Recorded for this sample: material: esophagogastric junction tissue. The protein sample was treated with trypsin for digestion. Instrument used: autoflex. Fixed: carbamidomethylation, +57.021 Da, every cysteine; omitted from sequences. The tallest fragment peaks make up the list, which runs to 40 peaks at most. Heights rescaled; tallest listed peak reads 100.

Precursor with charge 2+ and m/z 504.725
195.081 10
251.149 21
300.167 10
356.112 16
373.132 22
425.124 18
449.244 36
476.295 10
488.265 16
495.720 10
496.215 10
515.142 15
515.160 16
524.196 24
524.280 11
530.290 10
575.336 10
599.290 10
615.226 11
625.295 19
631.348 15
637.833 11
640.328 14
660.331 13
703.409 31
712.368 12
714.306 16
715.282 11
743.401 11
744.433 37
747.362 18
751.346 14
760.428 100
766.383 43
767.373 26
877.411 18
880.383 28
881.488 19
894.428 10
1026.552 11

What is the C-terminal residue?
That is lysine (K).

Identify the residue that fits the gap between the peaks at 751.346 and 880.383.
The interval measures 129.037 and matches glutamate (E), residue mass 129.043.

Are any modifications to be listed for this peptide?
No, nothing to report.

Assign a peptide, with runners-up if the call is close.
QEDCVVMK (almost certain)

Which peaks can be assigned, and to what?
b3-17 356.112
b3 373.132
y4 476.295
precursor-18^2 495.720
precursor-17^2 496.215
b4-18 515.160
y6 751.346
y7 880.383